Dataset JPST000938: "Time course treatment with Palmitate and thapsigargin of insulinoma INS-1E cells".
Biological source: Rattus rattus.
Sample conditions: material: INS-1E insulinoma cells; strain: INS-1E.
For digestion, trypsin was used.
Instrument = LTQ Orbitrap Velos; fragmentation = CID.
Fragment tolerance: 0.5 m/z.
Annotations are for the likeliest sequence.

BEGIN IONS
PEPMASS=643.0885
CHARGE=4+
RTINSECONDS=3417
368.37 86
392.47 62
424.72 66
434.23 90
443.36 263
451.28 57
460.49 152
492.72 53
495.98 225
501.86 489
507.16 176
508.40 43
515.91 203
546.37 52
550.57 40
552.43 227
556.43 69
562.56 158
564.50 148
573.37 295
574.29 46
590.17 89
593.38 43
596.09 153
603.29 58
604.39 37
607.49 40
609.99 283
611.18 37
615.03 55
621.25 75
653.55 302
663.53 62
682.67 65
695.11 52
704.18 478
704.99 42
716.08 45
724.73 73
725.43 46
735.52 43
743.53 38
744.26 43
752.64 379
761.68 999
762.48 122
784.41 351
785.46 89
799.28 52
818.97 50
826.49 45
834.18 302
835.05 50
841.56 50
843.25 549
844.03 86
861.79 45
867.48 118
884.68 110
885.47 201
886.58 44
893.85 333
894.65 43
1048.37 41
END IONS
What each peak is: 761.68 y11²⁺, 843.25 y12²⁺, 704.18 y10²⁺, 752.64 y11-H2O²⁺, 784.41 b5, 893.85 y13²⁺, 653.55 y9²⁺, 834.18 y12-H2O²⁺, 609.99 y8²⁺, 443.36 b6²⁺, 552.43 y7²⁺, 495.98 y6²⁺, 885.47 b6, 507.16 b2, 562.56 y12³⁺, 596.09 y13³⁺, 460.49 y5²⁺, 564.50 b3, 867.48 b6-H2O, 884.68 y13-H2O²⁺, 785.46 b5 13C, 368.37 y3²⁺, 621.25 b4, 603.29 b4-H2O, 546.37 b3-H2O, 886.58 b6 13C, 735.52 y3
What it could be:
1) [iTRAQ8plex]-SDGGYTYDTSDLAAIK[iTRAQ8plex]QR 99%
Chemical formula: C97[13C]14H177N29[15N]2O38 | Theoretical neutral mass: 2568.3281 Da | Precursor mass error: -1.3 ppm | Intensity explained: 69% | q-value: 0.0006 | Protein match: Arginine--tRNA ligase, cytoplasmic (Rars1, P40329) | Measured neutral mass: 2568.325 Da | Order taken from the database: S1-D2, A14-I15, K16-R18